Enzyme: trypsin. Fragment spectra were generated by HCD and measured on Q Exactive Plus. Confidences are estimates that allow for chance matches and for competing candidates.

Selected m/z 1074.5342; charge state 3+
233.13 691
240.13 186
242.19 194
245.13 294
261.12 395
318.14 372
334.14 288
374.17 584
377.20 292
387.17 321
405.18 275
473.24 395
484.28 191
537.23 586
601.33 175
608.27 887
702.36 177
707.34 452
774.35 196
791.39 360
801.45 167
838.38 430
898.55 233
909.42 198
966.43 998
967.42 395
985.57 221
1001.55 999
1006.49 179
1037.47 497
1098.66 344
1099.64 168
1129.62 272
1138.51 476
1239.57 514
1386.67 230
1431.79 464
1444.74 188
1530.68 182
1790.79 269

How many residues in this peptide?
Its length is 30 residues.

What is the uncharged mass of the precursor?
Evaluating 3 × (m/z − 1.00728) gives 3220.581 Da.

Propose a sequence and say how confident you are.
* ALLKPFEVSLFADPYGSFTTAGAMVAC(+57.02)TEK - very high, 99%

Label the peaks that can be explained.
233.13  internal PY-CO
242.19  internal LK
245.13  internal PF
261.12  internal PY
318.14  internal PYG
334.14  internal FAD
374.17  internal PFE
377.20  y3
405.18  internal PYGS
473.24  internal PFEV
484.28  b9-H2O++
537.23  y4
608.27  y5
707.34  y6
838.38  y7
898.55  b8
909.42  y8
966.43  y9
985.57  b9
1037.47  y10
1098.66  b10
1138.51  y11
1239.57  y12
1386.67  y13
1431.79  b13
1530.68  y15
1790.79  y17

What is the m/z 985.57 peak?
That's b9 at m/z 985.57, in other words the first 9 residues (ALLKPFEVS), charge 1+.